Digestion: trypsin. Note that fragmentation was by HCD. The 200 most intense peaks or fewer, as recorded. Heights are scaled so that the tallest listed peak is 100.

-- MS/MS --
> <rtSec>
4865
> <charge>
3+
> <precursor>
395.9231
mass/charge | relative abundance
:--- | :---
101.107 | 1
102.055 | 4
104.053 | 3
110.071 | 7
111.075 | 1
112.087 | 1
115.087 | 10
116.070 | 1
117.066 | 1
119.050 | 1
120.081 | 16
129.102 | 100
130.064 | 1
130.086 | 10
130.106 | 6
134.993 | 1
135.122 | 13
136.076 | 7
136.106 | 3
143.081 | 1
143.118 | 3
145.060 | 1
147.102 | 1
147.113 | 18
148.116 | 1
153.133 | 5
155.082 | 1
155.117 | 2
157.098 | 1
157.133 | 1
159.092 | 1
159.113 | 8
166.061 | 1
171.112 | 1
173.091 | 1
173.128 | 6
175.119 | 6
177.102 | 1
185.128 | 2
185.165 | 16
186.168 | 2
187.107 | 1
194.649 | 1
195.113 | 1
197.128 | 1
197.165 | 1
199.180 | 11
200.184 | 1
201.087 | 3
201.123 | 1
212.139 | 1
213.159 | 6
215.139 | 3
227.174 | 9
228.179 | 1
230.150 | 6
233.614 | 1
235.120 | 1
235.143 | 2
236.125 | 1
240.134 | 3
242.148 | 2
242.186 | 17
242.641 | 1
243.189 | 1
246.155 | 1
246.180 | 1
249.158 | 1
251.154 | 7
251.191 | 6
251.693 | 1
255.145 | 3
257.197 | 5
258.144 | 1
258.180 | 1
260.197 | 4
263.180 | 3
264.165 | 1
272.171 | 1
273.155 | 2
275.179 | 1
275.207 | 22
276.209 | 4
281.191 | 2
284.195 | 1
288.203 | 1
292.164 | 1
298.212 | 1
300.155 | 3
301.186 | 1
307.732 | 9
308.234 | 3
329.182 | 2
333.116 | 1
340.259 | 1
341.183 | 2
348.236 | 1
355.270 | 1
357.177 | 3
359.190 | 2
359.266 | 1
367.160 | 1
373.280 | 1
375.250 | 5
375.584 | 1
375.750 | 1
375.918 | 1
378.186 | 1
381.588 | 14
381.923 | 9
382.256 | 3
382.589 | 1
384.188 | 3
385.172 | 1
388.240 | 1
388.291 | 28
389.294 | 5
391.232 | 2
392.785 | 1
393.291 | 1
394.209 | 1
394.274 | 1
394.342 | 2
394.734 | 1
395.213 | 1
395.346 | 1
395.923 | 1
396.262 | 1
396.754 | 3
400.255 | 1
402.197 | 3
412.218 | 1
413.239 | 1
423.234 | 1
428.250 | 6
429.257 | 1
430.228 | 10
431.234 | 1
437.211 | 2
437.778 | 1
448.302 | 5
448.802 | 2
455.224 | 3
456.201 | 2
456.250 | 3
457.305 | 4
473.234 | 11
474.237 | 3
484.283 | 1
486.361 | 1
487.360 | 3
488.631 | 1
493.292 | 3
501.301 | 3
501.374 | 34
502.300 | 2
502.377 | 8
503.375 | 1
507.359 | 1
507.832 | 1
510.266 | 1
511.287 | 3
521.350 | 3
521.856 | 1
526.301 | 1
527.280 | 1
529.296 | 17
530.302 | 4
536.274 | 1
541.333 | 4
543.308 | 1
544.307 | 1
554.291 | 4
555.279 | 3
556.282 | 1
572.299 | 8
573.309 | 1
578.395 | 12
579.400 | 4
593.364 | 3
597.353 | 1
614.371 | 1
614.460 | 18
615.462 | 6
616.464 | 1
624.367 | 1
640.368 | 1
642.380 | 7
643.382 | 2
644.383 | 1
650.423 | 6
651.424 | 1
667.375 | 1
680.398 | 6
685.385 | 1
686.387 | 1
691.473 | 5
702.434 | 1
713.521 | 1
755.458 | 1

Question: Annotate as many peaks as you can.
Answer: y1+ +K 147.113 | y2+ +K 275.207 | y3+ +L 388.291 | y3++ 194.649 | y4+ +L 501.374 | y4++ 251.191 | y5+ +L 614.460 | y5++ 307.732 | y6+ +V 713.521 | y7++ +A 392.785 | y8++ +E 457.305 | y9++ +K 521.350 | b1+ +(carb)-T 145.060 | b2+ +K 273.155 | b3+ +E 402.197 | b4+ +A 473.234 | b5+ +V 572.299 | b6+ +L 685.385 | y1-H2O+ 129.102 | y1-NH3+ 130.086 | y2-H2O+ 257.197 | y2-NH3+ 258.180 | y8-H2O++ 448.302 | b2-H2O+ 255.145 | b3-H2O+ 384.188 | b3-NH3+ 385.172 | b4-H2O+ 455.224 | b5-H2O+ 554.291 | b5-NH3+ 555.279 | b6-H2O+ 667.375 | a1+ 117.066 | a5+ 544.307 | prec+++ 395.923 | internal-AVL 284.195 | internal-EAV 300.155 | internal-KEA 329.182 | internal-LLL 340.259 | internal-LLK 355.270 | internal-EAVL 413.239 | internal-KEAV 428.250 | imm(K) 101.107 | imm(E) 102.055 | y1-H2O+ M+1 130.106 | y1+ M+1 148.116 | y4++ M+1 251.693 | y2+ M+1 276.209 | y5++ M+1 308.234 | y3+ M+1 389.294 | y7++ M+1 393.291 | internal-KEAV M+1 429.257 | y8-H2O++ M+1 448.802 | b4+ M+1 474.237 | y4+ M+1 502.377 | y9++ M+1 521.856 | b5-NH3+ M+1 556.282 | y5+ M+1 615.462 | y5+ M+2 616.464 | b6+ M+1 686.387

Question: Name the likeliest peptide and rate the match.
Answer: (carb)-TKEAVLLLKK
Chance of being right: 99%

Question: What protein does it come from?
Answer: Large ribosomal subunit protein uL4 (RPL4, P36578), residues 164 to 173.

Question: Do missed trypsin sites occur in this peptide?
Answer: Cleavage did not occur after K2 and K9; the total is 2.

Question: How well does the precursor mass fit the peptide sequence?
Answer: Theoretical m/z = 395.9237, thus error = -1.5 ppm.